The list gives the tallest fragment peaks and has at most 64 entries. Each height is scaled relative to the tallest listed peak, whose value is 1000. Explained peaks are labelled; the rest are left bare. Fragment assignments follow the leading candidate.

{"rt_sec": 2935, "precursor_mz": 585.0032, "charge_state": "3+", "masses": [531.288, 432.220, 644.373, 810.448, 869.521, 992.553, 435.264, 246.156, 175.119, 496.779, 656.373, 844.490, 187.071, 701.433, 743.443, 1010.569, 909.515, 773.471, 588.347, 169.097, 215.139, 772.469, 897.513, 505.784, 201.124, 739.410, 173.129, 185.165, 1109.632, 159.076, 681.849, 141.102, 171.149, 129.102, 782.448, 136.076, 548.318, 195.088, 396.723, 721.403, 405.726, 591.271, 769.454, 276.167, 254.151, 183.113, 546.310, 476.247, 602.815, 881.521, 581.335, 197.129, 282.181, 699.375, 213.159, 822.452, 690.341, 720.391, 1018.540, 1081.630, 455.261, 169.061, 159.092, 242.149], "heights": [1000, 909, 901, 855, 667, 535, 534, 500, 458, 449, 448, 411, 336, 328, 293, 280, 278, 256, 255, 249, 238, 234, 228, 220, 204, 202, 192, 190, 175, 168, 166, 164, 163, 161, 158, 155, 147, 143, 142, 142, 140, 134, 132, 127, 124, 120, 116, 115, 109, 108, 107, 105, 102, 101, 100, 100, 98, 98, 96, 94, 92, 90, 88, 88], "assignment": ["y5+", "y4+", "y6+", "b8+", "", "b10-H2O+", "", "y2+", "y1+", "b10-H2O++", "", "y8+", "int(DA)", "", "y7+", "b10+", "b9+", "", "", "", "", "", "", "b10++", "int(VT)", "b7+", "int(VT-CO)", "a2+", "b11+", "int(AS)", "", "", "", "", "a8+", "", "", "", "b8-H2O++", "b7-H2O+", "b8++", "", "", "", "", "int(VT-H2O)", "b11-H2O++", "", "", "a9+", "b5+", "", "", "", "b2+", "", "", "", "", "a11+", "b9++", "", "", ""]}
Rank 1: VLRPDASAVTVLVGEAR
Confidence: very high, 99%
Calculated mass: 1751.9894 Da
Error: -0.9 ppm
Backbone bonds with an ion: 11 of 16
Protein match: 1,4-alpha-glucan branching enzyme GlgB (glgB, Q0RDE2)
Position in protein: 122-138
Protein's organism: Frankia alni
Order not shown by the fragments: V1-L2, R3-D5, A6-S7, G14-E15

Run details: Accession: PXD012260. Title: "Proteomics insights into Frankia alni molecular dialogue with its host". Derived from Frankia alni ACN14a. Recorded for this sample: strain: ACN14a. Proteolysis: trypsin. Analysis was carried out on Q Exactive.